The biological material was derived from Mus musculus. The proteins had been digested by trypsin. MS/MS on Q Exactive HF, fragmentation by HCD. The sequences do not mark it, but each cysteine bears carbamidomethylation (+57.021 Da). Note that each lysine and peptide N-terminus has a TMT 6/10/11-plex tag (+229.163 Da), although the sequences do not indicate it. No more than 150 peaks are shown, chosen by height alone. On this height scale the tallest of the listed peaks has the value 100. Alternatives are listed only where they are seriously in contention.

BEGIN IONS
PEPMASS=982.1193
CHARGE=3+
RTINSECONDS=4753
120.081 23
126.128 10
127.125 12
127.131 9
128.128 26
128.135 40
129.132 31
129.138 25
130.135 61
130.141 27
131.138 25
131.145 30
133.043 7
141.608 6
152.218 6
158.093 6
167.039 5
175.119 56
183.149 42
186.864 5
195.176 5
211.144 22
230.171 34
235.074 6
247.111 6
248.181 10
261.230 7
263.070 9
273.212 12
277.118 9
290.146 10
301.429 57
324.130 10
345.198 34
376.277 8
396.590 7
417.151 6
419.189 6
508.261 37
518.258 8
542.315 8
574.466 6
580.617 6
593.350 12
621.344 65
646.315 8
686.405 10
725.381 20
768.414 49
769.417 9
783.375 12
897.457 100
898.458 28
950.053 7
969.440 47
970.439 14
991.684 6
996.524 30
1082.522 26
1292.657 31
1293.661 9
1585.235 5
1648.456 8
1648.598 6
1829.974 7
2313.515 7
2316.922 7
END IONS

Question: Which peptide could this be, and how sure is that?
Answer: DYIFEVM(+15.99)DCSM(+15.99)PLIGEHQVEDR
Confidence: 99%

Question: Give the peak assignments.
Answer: 897.457 [b5] | 621.344 [b3] | 130.135 [reporter] | 175.119 [y1] | 768.414 [b4] | 969.440 [y8] | 183.149 [int. PL-CO] | 128.135 [reporter] | 508.261 [b2] | 345.198 [b1] | 230.171 [whole tag] | 129.132 [reporter] | 1292.657 [y11] | 131.145 [reporter] | 996.524 [b6] | 898.458 [b5 isotope] | 130.141 [reporter] | 1082.522 [y9] | 128.128 [reporter] | 129.138 [reporter] | 131.138 [reporter] | 120.081 [Imm-F] | 211.144 [int. PL] | 970.439 [y8 isotope] | 593.350 [a3] | 783.375 [y6] | 127.125 [reporter] | 290.146 [y2] | 126.128 [reporter] | 324.130 [int. GEH] | 127.131 [reporter] | 769.417 [b4 isotope] | 263.070 [int. M(+15.99)D] | 277.118 [int. FE] | 1293.661 [y11 isotope] | 518.258 [y4] | 646.315 [y5] | 133.043 [Imm-C(cam)] | 247.111 [int. VM(+15.99)] | 419.189 [y3] | 158.093 [y1-NH3] | 235.074 [int. SM(+15.99)]